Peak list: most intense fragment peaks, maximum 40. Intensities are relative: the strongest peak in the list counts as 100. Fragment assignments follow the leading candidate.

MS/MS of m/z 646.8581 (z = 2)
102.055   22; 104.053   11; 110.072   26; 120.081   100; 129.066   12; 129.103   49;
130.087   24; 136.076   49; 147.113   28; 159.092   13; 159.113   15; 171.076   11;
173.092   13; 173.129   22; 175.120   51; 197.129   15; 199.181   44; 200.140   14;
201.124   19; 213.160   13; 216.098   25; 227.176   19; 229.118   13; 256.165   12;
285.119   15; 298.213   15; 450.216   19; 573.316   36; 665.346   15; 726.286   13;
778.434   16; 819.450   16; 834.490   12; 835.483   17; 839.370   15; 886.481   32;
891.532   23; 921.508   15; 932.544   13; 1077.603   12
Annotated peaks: 147.113 -> y(1), 665.346 -> y(5), 778.434 -> y(6), 891.532 -> y(7), 1077.603 -> y(9), 216.098 -> b(2), 129.103 -> y(1)-H2O, 130.087 -> y(1)-NH3, 285.119 -> b(3)-H2O, 886.481 -> b(8)-H2O, 102.055 -> immonium E, 120.081 -> immonium F
ID: TNSVLIEFLEK (0.99)
Modifications: none
Formula: C59H97N13O19
Theoretical neutral mass: 1291.7024 Da
Matched intensity: 40%
Bonds covered: 5 of 10
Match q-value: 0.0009
From protein: Sodium stibogluconate resistance protein (Tb07.27E10.660, Q57ZF5)
Organism: Trypanosoma brucei
Cleavage: one end was not made by the enzyme

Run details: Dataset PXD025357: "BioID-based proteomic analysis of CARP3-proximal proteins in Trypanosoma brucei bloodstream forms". This one is from Trypanosoma brucei. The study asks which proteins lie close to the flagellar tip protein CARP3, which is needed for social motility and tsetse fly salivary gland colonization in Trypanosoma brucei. Sample details: material: cells; time: bloodstream form. Peptides were produced with trypsin as the protease. Data were collected on Q Exactive. Where isotope peaks gave a fragment's charge, it was converted to its singly charged m/z.